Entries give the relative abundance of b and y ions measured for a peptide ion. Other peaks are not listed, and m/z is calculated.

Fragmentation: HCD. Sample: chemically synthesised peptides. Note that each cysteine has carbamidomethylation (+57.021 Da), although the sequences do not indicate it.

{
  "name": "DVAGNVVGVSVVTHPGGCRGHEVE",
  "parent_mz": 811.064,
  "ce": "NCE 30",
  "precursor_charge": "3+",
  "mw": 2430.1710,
  "peak_list": {"1234.538": [10, "y11"], "1109.045": [31, "y22²⁺"], "1097.479": [43, "y10"], "1073.526": [23, "y21²⁺"], "1000.427": [9, "y9"], "987.994": [14, "y19²⁺"], "938.460": [100, "y18²⁺"], "888.926": [79, "y17²⁺"], "860.415": [17, "y16²⁺"], "773.405": [11, "b17²⁺"], "717.831": [9, "y13²⁺"], "556.273": [23, "b6"], "549.243": [5, "y10²⁺"], "457.204": [11, "b5"], "286.140": [19, "b3"], "215.103": [36, "b2"], "148.060": [19, "y1"]}
}

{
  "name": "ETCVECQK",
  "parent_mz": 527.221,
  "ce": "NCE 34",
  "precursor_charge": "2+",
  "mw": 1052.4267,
  "peak_list": {"924.391": [9, "y7"], "823.344": [61, "y6"], "663.313": [71, "y5"], "564.245": [100, "y4"], "435.202": [42, "y3"], "412.175": [13, "y6²⁺"], "275.171": [15, "y2"], "147.113": [38, "y1"]}
}

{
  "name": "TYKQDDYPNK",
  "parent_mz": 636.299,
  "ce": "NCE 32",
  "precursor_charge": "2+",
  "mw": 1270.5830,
  "peak_list": {"1170.543": [2, "y9"], "1125.485": [4, "b9"], "1007.479": [64, "y8"], "914.389": [17, "b7"], "879.384": [66, "y7"], "751.326": [56, "y6"], "636.299": [100, "y5"], "585.775": [16, "y9²⁺"], "521.272": [70, "y4"], "504.243": [79, "y8²⁺"], "393.213": [4, "b3"], "358.208": [85, "y3"], "265.118": [16, "b2"], "261.156": [20, "y2"], "147.113": [18, "y1"]}
}

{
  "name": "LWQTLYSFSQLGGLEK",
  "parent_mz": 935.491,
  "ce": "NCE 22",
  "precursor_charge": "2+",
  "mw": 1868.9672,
  "peak_list": {"1570.811": [8, "y14"], "1442.753": [17, "y13"], "1424.721": [2, "b12"], "1367.699": [8, "b11"], "1341.705": [13, "y12"], "1254.615": [3, "b10"], "1228.621": [100, "y11"], "1065.557": [61, "y10"], "1039.525": [6, "b8"], "978.525": [26, "y9"], "892.456": [9, "b7"], "878.949": [8, "y15²⁺"], "831.457": [29, "y8"], "805.424": [24, "b6"], "785.909": [32, "y14²⁺"], "744.425": [6, "y7"], "642.361": [42, "b5"], "616.366": [14, "y6"], "529.277": [16, "b4"], "503.282": [21, "y5"], "446.261": [14, "y4"], "428.229": [20, "b3"], "389.239": [2, "y3"], "300.171": [18, "b2"], "276.155": [9, "y2"], "147.113": [8, "y1"]}
}

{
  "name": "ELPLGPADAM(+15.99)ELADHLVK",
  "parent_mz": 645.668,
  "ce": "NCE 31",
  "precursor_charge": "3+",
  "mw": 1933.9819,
  "peak_list": {"1257.614": [6, "y11"], "1142.587": [8, "y10"], "1071.550": [15, "y9"], "924.515": [27, "y8"], "846.935": [40, "y16²⁺"], "798.409": [23, "y15²⁺"], "795.472": [20, "y7"], "741.867": [100, "y14²⁺"], "713.356": [32, "y13²⁺"], "682.388": [48, "y6"], "629.311": [5, "y11²⁺"], "611.351": [20, "y5"], "571.797": [7, "y10²⁺"], "536.279": [11, "y9²⁺"], "496.324": [15, "y4"], "359.265": [8, "y3"], "246.181": [14, "y2"], "243.134": [24, "b2"], "147.113": [31, "y1"]}
}

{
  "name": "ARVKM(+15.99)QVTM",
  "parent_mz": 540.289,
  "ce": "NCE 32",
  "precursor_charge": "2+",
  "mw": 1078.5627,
  "peak_list": {"829.471": [40, "b7"], "730.403": [35, "b6"], "602.344": [23, "b5"], "465.763": [36, "b8²⁺"], "455.309": [35, "b4"], "415.239": [63, "b7²⁺"], "365.705": [22, "b6²⁺"], "350.174": [7, "y3"], "327.214": [16, "b3"], "301.676": [10, "b5²⁺"], "251.106": [100, "y2"], "228.146": [17, "b2"], "150.058": [36, "y1"]}
}

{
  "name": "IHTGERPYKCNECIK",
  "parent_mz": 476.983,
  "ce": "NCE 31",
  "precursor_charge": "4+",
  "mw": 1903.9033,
  "peak_list": {"951.439": [2, "y7"], "827.887": [14, "y13²⁺"], "823.364": [13, "b13²⁺"], "823.344": [13, "y6"], "777.364": [21, "y12²⁺"], "748.853": [5, "y11²⁺"], "684.332": [3, "y10²⁺"], "663.313": [12, "y5"], "621.806": [3, "b10²⁺"], "606.281": [7, "y9²⁺"], "597.947": [60, "y14³⁺"], "586.940": [5, "b14³⁺"], "552.261": [100, "y13³⁺"], "549.270": [13, "y4"], "541.791": [2, "b9²⁺"], "518.578": [8, "y12³⁺"], "495.902": [2, "b12³⁺"], "477.743": [14, "b8²⁺"], "456.557": [2, "y10³⁺"], "420.228": [13, "y3"], "412.175": [5, "y6²⁺"], "352.198": [3, "b3"], "347.685": [2, "b6²⁺"], "260.197": [5, "y2"], "251.150": [44, "b2"], "147.113": [21, "y1"]}
}

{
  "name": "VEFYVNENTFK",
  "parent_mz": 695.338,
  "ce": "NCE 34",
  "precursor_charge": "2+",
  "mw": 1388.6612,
  "peak_list": {"1161.557": [46, "y9"], "1014.489": [55, "y8"], "851.426": [62, "y7"], "752.361": [59, "b6"], "752.357": [59, "y6"], "638.318": [27, "b5"], "509.272": [25, "y4"], "376.187": [44, "b3"], "294.181": [28, "y2"], "229.118": [100, "b2"], "147.113": [67, "y1"]}
}

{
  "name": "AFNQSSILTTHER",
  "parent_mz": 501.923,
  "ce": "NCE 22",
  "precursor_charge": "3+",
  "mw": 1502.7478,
  "peak_list": {"1043.548": [4, "y9"], "956.516": [2, "y8"], "869.484": [1, "y7"], "756.400": [5, "y6"], "748.362": [1, "b7"], "716.863": [6, "y12²⁺"], "643.328": [100, "y11²⁺"], "643.316": [100, "y5"], "586.307": [12, "y10²⁺"], "548.246": [1, "b5"], "542.268": [2, "y4"], "522.278": [19, "y9²⁺"], "478.762": [3, "y8²⁺"], "461.214": [1, "b4"], "441.220": [2, "y3"], "435.246": [1, "y7²⁺"], "378.704": [2, "y6²⁺"], "333.156": [2, "b3"], "322.162": [2, "y5²⁺"], "304.162": [1, "y2"], "219.113": [15, "b2"], "175.119": [1, "y1"]}
}

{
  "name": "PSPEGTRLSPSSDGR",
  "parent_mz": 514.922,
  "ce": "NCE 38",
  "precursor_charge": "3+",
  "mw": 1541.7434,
  "peak_list": {"818.400": [6, "y8"], "723.353": [45, "y14²⁺"], "705.316": [7, "y7"], "679.837": [100, "y13²⁺"], "631.310": [57, "y12²⁺"], "618.284": [13, "y6"], "566.789": [54, "y11²⁺"], "521.231": [5, "y5"], "434.199": [3, "y4"], "347.167": [3, "y3"], "309.646": [3, "y6²⁺"], "232.140": [72, "y2"], "185.092": [29, "b2"], "175.119": [27, "y1"]}
}